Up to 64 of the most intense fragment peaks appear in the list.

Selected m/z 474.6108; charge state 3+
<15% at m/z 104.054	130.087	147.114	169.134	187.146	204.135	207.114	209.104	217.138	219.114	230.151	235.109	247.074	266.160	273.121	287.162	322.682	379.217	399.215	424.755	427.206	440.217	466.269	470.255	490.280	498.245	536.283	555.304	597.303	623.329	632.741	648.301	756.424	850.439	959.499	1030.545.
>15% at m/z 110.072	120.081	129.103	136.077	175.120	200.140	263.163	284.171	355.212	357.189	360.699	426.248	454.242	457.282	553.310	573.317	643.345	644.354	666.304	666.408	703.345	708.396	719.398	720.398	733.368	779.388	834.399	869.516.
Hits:
1. KNNPVLIGEPGVGK	very strong, 99%
Modifications: none | Chemical formula: C63H108N18O19 | Calculated mass: 1420.8038 Da | Matched intensity: 33% | Backbone bonds with an ion: 8 of 13 | Precursor neutral mass: 1420.811 Da | Residues the ladder does not order: K1-N3, G8-E9, P10-V12
Identified fragments: 129.103 -> y1-H2O | 130.087 -> y1-NH3 | 147.114 -> y1 | 204.135 -> y2 | 219.114 -> b4-NH3 2+ | 357.189 -> b3 | 426.248 -> y9-H2O 2+ | 454.242 -> b4 | 457.282 -> y5 | 536.283 -> b5-NH3 | 553.310 -> b5 | 643.345 -> y7 | 756.424 -> y8 | 869.516 -> y9
Likely co-fragmented peptide: TKYADSLAFAAHK (3+), giving 230.151 -> b2 | 284.171 -> y2 | 355.212 -> y3 | 573.317 -> y5 | 644.354 -> y6 | 850.439 -> b8 | 959.499 -> y9

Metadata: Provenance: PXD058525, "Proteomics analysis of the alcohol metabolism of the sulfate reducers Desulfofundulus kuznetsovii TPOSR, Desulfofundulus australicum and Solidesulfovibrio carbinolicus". Recorded for this sample: material: cells; genotype: wild type; treatment: electron donor: methanol; dose: 20 mM; medium: sulfate basal medium with cobalt and vitamin B12; time: mid-exponential phase. The digesting enzyme was trypsin. MS instrument: Orbitrap Exploris 480 | fragmentation: HCD.